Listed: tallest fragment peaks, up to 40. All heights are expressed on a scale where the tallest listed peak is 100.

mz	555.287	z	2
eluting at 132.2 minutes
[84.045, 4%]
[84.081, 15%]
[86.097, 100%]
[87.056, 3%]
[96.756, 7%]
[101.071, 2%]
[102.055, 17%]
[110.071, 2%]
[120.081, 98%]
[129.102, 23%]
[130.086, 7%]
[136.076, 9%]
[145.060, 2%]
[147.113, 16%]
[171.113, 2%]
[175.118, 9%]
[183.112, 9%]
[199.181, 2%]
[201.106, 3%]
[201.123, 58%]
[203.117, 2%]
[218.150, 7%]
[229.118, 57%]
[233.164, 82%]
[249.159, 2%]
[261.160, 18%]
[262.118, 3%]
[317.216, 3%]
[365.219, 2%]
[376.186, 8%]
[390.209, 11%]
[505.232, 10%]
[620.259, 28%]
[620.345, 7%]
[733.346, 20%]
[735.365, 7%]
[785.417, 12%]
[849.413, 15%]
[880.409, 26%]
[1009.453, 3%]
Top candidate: LFNDGVM(+15.99)VAK
Match probability: 99%
Mods: oxidation on M7; Formula: C49H80N12O15S; Matched intensity: 67%; Bonds covered: 6 of 9; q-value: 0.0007; Stretches of unproven order: L1-F2, G5-M7
Peaks accounted for: 84.081 = immonium K-17; 86.097 = immonium L/I; 87.056 = immonium N; 120.081 = immonium F; 129.102 = y(1)-18; 130.086 = y(1)-17; 147.113 = y(1); 171.113 = int VA; 201.123 = y(2)-17; 218.150 = y(2); 233.164 = a(2); 261.160 = b(2); 262.118 = int FN; 317.216 = y(3); 620.345 = y(6); 735.365 = y(7); 785.417 = y(8)-64; 849.413 = y(8)

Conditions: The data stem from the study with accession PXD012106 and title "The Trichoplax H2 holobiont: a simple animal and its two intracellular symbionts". The biological source of the sample is Trichoplax sp. H2. Experimental condition: material: whole animals. Enzymatic digestion was performed using trypsin. For these measurements the instrument was Q Exactive and fragmentation was done by HCD.